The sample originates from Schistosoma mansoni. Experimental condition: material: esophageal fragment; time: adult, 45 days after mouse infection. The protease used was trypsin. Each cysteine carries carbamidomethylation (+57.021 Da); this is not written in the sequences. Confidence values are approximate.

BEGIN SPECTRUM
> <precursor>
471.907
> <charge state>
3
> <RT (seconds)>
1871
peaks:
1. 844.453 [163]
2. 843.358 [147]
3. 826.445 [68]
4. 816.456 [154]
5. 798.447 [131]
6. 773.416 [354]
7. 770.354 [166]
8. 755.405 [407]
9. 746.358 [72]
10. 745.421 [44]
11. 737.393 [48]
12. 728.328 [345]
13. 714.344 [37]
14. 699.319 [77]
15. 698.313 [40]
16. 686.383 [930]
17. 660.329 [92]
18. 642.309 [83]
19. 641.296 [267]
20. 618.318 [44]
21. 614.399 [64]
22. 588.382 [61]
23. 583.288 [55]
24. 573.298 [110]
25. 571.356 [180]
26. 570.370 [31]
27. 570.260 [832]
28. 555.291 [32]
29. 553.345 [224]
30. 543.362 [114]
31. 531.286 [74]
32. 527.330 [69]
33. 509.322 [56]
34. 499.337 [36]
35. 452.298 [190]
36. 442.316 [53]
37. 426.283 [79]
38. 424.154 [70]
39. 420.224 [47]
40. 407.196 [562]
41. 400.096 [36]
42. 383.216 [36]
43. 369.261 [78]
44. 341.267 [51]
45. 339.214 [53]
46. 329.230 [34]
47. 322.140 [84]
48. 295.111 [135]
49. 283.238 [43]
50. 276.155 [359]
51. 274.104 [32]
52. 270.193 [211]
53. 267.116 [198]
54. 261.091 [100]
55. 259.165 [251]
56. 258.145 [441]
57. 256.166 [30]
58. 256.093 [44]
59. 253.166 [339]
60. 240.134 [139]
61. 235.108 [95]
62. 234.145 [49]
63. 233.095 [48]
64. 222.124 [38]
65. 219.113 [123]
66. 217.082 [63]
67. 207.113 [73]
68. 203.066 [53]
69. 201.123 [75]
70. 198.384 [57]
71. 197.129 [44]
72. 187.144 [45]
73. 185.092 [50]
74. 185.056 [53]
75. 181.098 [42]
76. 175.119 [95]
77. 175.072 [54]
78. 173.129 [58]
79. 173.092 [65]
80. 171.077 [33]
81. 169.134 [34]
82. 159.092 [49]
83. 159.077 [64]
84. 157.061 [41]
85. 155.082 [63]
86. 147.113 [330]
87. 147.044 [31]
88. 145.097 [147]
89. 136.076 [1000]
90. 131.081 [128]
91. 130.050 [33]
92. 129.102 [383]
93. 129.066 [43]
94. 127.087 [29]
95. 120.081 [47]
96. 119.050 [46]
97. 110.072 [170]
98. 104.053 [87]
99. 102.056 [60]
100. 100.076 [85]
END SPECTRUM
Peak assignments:
102.056  imm. E
104.053  imm. M
127.087  b2-NH3++
129.102  y1-H2O
131.081  int. SA-CO
136.076  imm. Y
147.113  y1
159.077  int. SA
173.129  int. VT-CO
175.072  int. DS-CO
185.056  int. DS-H2O
201.123  int. VT
203.066  int. DS
207.113  int. AY-CO
217.082  int. TD
233.095  int. ME-CO
235.108  int. AY
253.166  b2-NH3
256.093  int. DSA-H2O
258.145  y2-H2O
261.091  int. ME
267.116  int. YM-CO
270.193  b2
274.104  int. DSA
276.155  y2
295.111  int. YM
322.140  int. SAY
341.267  a3
369.261  b3
407.196  y3
424.154  int. YME
452.298  b4-H2O
543.362  a5
553.345  b5-H2O
570.260  y4
571.356  b5
641.296  y5
686.383  b6
728.328  y6
745.421  a7
755.405  b7-H2O
773.416  b7
816.456  a8
826.445  b8-H2O
843.358  y7
844.453  b8
Match: IRVTTDSAYMEK, probability 0.99
Chemical formula: C60H100N16O21S
Intensity explained: 73%
From protein: Pyruvate kinase (A0A3Q0KH21)
Species: Schistosoma mansoni
Precursor neutral mass: 1412.699 Da